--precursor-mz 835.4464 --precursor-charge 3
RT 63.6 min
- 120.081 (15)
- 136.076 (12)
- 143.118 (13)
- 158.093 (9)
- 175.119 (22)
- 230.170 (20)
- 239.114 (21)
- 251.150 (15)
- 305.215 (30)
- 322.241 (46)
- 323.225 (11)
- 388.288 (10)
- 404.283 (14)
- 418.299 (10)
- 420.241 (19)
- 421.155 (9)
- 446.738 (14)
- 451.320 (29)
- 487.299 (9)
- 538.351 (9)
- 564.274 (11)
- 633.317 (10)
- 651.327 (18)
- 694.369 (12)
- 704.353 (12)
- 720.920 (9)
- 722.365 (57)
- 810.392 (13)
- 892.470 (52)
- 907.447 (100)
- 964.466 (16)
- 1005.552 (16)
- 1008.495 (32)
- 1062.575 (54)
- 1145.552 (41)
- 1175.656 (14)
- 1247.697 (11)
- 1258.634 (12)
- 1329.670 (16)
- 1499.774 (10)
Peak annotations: 175.119 is y1 +R, 487.299 is y4 +AQI, 810.392 is y6 +C(+57.02)Y, 907.447 is y7 +P, 1008.495 is y8 +T, 1145.552 is y9 +H, 1258.634 is y10 +L, 1329.670 is y11 +A, 1499.774 is y13 +GI, 420.241 is b1 +(+304.21)-D, 651.327 is b4 +SGS, 722.365 is b5 +A, 892.470 is b7 +LG, 1005.552 is b8 +L, 1062.575 is b9 +G, 1175.656 is b10 +I, 158.093 is y1-17, 564.274 is y9-18^2, 633.317 is b4-18, 704.353 is b5-18, 694.369 is a5, 239.114 is HT internal, 251.150 is LH internal, 421.155 is PC(+57.02)Y internal, 136.076 is imm(Y), 305.215 is cleaved tag
Possible sequences:
  (+304.21)-DSGSALGLGIALHTPC(+57.02)YAQIR 0.99
Mods: a TMTpro tag on the N-terminus and carbamidomethylation on C16
Error: -0.2 ppm
Share of listed intensity explained: 73%
Bonds covered: 14 of 20
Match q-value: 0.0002
Protein: Glucose-6-phosphatase 3 (G6pc3, Q6AZ83)

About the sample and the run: Sample source (organism): Rattus norvegicus. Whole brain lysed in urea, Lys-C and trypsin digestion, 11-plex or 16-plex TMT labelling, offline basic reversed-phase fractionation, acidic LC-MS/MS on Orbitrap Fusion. Conditions of this sample: material: whole brain. Proteins were proteolysed with trypsin. Acquisition: HCD on Orbitrap Fusion.